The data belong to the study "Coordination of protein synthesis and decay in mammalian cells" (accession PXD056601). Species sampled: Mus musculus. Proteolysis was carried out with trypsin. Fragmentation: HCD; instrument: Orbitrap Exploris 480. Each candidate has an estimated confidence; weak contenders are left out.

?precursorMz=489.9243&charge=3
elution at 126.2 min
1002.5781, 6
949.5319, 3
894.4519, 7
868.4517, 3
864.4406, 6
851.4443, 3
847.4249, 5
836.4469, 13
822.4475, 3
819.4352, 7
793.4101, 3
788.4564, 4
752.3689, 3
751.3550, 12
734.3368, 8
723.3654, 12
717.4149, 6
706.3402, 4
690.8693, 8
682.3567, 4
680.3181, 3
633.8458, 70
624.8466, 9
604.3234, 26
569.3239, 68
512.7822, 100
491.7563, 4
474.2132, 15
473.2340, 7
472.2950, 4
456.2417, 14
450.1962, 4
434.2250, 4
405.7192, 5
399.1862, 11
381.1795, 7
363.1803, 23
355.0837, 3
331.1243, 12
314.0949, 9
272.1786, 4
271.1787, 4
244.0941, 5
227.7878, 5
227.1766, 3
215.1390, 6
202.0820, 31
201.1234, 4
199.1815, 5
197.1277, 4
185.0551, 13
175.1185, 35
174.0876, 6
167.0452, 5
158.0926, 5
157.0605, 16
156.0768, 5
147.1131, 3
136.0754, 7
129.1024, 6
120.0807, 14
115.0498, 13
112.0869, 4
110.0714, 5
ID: unidentified
Measured neutral mass: 1466.751 Da